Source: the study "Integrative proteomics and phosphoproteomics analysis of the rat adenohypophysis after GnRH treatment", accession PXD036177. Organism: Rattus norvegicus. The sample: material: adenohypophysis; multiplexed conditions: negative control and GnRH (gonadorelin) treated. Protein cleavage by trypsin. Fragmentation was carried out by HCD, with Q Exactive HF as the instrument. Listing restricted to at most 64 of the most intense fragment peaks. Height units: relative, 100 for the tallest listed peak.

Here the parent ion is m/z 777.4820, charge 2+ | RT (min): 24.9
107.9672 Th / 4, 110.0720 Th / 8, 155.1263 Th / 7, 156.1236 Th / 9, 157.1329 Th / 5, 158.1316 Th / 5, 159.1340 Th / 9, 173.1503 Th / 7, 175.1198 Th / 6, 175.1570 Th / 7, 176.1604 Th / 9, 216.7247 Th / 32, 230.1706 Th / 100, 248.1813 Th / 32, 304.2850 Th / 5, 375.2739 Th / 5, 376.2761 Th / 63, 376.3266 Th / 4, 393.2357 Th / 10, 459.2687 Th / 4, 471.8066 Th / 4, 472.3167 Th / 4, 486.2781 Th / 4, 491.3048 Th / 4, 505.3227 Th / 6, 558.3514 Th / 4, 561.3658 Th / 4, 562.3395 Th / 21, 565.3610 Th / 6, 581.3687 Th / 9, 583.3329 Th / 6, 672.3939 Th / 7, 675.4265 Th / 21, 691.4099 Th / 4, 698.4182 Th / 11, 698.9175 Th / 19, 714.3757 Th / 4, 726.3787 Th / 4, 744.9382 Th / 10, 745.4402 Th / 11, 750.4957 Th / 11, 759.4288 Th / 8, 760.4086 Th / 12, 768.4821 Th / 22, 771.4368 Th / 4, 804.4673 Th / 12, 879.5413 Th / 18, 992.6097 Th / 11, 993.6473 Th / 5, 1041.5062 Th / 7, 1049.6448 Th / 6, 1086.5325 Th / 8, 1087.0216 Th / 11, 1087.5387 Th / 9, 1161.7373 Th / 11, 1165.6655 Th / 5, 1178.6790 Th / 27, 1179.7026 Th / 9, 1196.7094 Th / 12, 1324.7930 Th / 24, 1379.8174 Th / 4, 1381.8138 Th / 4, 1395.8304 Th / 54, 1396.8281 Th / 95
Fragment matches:
376.2761  y1 +K(+229.16)
505.3227  y2 +E
562.3395  y3 +G
675.4265  y4 +L
804.4673  y5 +E
1161.7373  y6 +K(+229.16)
581.3687  y6²⁺
393.2357  b1 +(+229.16)-Y
750.4957  b2 +K(+229.16)
879.5413  b3 +E
992.6097  b4 +L
1049.6448  b5 +G
1178.6790  b6 +E
768.4821  prec-H2O²⁺
230.1706  tag ion
Plausible peptides:
* (+229.16)-YK(+229.16)ELGEK(+229.16)	confident
Modifications: a TMT 6/10/11-plex tag on the N-terminus, a TMT 6/10/11-plex tag on K2 and a TMT 6/10/11-plex tag on K7 | Chemical formula: C63[13C]12H123N12[15N]3O19 | Matched intensity: 39% | Bonds covered: 6 of 6 | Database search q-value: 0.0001 | Protein: Protein disulfide-isomerase A3 (Pdia3, P11598)